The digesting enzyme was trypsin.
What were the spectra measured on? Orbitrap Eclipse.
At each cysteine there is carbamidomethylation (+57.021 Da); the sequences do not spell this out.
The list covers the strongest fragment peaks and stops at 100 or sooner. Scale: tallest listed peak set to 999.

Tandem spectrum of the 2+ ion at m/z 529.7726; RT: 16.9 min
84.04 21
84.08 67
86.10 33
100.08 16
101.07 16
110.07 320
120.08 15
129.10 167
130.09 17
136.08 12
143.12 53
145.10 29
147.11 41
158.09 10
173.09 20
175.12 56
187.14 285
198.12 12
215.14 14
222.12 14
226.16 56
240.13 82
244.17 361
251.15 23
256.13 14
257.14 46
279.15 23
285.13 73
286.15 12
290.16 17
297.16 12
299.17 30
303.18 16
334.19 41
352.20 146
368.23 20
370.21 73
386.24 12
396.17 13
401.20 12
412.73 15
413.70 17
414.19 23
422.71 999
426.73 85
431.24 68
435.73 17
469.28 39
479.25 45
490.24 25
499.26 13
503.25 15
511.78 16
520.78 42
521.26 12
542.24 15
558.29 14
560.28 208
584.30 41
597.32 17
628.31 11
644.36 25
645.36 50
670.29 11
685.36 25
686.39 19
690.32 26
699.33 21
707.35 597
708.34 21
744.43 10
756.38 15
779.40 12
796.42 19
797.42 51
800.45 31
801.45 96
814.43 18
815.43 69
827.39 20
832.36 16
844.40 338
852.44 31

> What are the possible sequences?
#1 TIHFEQQR (prob. 0.99)

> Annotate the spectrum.
84.04 imm. E-H2O; 86.10 imm. L/I; 101.07 imm. Q; 110.07 imm. H; 120.08 imm. F; 158.09 y1-NH3; 175.12 y1; 187.14 a2; 215.14 b2; 251.15 internal IH; 257.14 internal HF-CO; 285.13 internal HF; 286.15 y2-NH3; 303.18 y2; 334.19 b3-H2O; 352.20 b3; 413.70 y6-H2O(2+); 414.19 y6-NH3(2+); 422.71 y6(2+); 431.24 y3; 479.25 y7(2+); 499.26 b4; 521.26 parent-NH3(2+); 560.28 y4; 628.31 b5; 690.32 y5-NH3; 707.35 y5; 844.40 y6

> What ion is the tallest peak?
The ion at m/z 422.71 is y6(2+), corresponding to the last 6 residues (HFEQQR), charge 2+.

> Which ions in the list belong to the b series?
b2, b3, b4 and b5.

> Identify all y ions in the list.
y1, y2, y3, y4, y5, y6 and y7.

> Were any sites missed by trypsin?
It has none.